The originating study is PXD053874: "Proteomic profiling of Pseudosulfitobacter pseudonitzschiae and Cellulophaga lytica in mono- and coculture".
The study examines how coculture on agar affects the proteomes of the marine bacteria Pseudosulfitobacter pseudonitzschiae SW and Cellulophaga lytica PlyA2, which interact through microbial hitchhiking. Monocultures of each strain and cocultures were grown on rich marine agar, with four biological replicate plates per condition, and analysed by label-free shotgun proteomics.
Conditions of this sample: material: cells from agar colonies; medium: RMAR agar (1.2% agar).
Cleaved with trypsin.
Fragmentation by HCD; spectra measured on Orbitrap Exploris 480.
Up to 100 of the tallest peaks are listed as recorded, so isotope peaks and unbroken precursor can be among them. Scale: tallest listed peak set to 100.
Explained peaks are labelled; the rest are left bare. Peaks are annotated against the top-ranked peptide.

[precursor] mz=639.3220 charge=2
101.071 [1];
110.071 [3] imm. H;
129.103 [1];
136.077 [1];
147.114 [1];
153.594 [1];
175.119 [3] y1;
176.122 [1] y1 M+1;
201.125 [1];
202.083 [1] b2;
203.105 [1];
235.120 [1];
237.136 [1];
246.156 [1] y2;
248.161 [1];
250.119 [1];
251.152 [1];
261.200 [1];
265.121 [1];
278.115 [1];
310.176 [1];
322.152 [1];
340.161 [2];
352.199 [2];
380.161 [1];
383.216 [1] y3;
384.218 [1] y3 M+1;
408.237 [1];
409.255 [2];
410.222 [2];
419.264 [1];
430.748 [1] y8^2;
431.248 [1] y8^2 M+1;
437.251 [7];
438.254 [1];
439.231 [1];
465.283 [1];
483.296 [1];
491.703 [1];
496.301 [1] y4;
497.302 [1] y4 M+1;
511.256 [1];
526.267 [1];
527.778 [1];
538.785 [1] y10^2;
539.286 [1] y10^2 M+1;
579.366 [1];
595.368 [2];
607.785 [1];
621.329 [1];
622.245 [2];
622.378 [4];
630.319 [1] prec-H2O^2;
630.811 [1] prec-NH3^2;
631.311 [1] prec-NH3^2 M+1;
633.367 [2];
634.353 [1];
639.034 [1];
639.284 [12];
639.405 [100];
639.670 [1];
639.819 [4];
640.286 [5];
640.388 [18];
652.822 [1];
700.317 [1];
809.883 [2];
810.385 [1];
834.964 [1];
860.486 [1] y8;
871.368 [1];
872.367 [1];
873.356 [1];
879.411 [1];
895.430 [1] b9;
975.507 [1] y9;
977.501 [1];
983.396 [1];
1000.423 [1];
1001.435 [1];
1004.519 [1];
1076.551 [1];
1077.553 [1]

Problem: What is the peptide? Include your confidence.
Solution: SNTDGGIHLHAR
ID confidence: 99%

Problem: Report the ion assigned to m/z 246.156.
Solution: You are looking at y2 at m/z 246.156, which corresponds to the last 2 residues (AR), charge 1+.

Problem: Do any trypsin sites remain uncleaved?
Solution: Zero.

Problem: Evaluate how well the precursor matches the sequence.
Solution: +1.7 ppm, based on a calculated m/z of 639.3209.